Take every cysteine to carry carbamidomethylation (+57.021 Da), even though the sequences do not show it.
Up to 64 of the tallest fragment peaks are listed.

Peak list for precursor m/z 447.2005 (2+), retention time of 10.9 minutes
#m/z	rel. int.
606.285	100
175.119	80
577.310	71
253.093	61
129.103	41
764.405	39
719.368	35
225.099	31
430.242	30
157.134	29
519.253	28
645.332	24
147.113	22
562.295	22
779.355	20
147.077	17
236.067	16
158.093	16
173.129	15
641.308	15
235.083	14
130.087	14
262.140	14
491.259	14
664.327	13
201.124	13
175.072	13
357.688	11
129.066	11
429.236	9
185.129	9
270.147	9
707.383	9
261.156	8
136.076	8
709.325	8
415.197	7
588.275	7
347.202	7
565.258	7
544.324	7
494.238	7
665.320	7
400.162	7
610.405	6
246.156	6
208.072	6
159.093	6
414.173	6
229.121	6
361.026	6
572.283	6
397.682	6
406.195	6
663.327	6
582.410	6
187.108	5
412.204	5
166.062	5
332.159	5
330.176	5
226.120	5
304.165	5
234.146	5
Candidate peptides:
#1 DHFM(ox)TAR - 99%
Calculated monoisotopic mass: 892.3861 Da
Error: +0.3 ppm
Intensity explained: 33%
Cleavages seen: 5 of 6
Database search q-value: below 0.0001
Observed mass: 892.386 Da
Residues whose order the peaks leave open: D1-H2
Fragment annotation: 175.119 = y1, 246.156 = y2, 347.202 = y3, 494.238 = y4, 641.308 = y5, 253.093 = b2, 400.162 = b3, 158.093 = y1-NH3, 330.176 = y3-NH3, 430.242 = y4-CH4SO, 577.310 = y5-CH4SO, 235.083 = b2-H2O, 225.099 = a2

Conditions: Sampled organism(s): Moorella thermoacetica ATCC 39073. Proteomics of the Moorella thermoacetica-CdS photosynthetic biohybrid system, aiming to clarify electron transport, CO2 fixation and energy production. Recorded for this sample: strain: ATCC 39073. Protease used: trypsin. The peptide ions were fragmented by HCD; the mass spectrometer was Orbitrap Fusion Lumos.